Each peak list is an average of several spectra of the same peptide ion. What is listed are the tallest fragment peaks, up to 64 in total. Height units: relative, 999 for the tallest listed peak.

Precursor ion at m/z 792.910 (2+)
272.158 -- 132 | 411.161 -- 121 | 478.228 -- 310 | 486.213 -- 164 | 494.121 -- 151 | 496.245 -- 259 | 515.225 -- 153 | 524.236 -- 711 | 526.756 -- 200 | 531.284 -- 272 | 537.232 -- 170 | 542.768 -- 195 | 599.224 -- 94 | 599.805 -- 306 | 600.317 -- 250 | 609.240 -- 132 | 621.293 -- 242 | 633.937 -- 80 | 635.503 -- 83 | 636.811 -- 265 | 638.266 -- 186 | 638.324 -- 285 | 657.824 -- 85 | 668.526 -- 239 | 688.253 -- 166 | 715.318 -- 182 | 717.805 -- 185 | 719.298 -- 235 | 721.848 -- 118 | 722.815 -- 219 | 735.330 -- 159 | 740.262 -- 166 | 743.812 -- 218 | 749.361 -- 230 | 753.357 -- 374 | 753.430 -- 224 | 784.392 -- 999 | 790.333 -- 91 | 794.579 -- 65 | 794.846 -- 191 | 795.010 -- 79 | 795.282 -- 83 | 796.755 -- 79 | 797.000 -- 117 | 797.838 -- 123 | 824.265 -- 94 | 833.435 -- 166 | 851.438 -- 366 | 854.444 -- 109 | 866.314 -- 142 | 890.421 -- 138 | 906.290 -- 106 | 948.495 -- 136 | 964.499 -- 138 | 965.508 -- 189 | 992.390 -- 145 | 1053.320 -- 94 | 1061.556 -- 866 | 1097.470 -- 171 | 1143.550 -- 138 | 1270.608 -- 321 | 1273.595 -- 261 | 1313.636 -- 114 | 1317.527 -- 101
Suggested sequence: LGTDHPIVNHGEPAK (0.99)
Modifications: none | Molecular formula: C69H109N21O22 | Calculated monoisotopic mass: 1583.8056 Da | Explained intensity: 45% | Bond coverage: 9 of 14
Annotated peaks:
parent-NH3++	784.392
y10+	1061.556
b5+	524.236
y8+	851.438
b12+	1270.608
y11++	599.805
y6+	638.324
y10++	531.284
a5+	496.245
y11++ M+1	600.317
b6+	621.293
b10++	542.768
b8+	833.435
y7-NH3+	735.330
y9+	964.499
b3+	272.158
int GTDH	411.161
y12+	1313.636

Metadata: Material from Zea mays was analysed. Peptides were fragmented with CID.